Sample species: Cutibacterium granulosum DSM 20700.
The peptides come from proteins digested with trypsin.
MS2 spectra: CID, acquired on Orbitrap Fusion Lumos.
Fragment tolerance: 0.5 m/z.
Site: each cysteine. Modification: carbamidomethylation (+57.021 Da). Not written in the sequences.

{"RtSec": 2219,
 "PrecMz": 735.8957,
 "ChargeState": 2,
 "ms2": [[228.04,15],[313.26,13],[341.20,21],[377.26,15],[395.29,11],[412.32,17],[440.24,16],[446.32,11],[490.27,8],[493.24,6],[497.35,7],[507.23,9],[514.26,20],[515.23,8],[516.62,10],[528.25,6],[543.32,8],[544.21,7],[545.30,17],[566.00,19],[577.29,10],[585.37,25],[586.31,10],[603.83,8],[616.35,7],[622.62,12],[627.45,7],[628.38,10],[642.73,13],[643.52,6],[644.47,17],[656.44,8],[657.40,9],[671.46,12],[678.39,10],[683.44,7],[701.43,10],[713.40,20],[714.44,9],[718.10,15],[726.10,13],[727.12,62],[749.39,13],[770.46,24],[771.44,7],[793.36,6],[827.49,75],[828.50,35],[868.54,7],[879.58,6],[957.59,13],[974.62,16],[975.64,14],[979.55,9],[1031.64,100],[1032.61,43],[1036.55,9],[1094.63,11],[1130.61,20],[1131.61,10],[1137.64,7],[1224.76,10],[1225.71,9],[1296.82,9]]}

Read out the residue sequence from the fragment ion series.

The precursor at m/z 735.8957, charge 2+, has a neutral mass of 1469.777 Da.

y ladder from the C-terminus, baseline water + proton = 19.018:
y? 377.26: +358.24 = a gap of unknown composition
y? 514.26: +137.00 = H
y? 585.37: +71.11 = A
y? 656.44: +71.07 = A
y? 713.40: +56.96 = G
y? 770.46: +57.06 = G
y? 827.49: +57.03 = G
y? 974.62: +147.13 = F
y? 1031.64: +57.02 = G
y? 1130.61: +98.97 = V
Between the last y ion and the whole peptide (MH+): 340.17 = a gap of unknown composition

The b ladder begins at 1.007 (a proton) and is read from the N-terminus:
b? 228.04: +227.03 = a gap that could be A + R, or K/Q + V, or L/I + N
b? 341.20: +113.16 = L/I
b? 440.24: +99.04 = V
b? 497.35: +57.11 = G
b? 644.47: +147.12 = F
b? 701.43: +56.96 = G
b? 957.59: +256.16 = a mass that would fit K/Q + K/Q
b? 1094.63: +137.04 = H
b? 1296.82: +202.19 = a gap that could be A + M, or D + S, or T + T
Gap from the last b ion to MH+ - H2O: 155.95 = R

From these steps alone: [227.03 Da]LVGFGGGAAH[202.19 Da]R. L is written for L/I.

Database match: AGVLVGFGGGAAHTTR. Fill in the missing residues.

227.03 = AGV (calculated 227.127)
202.19 = TT (calculated 202.095)
Peptide mass: 1469.774 Da (calculated).

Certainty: 99%
Identified fragments:
377.26 y3 +TTR
514.26 y4 +H
585.37 y5 +A
656.44 y6 +A
713.40 y7 +G
770.46 y8 +G
827.49 y9 +G
974.62 y10 +F
1031.64 y11 +G
1130.61 y12 +V
566.00 y12++
622.62 y13++ +L
228.04 b3 +AGV
341.20 b4 +L
440.24 b5 +V
497.35 b6 +G
644.47 b7 +F
701.43 b8 +G
957.59 b12
1094.63 b13 +H
1296.82 b15 +TT
627.45 b7-NH3
683.44 b8-H2O
868.54 b11-H2O
313.26 a4
412.32 a5
616.35 a7
727.12 parent-H2O++
515.23 y4 M+1
586.31 y5 M+1
714.44 y7 M+1
771.44 y8 M+1
828.50 y9 M+1
1032.61 y11 M+1
1131.61 y12 M+1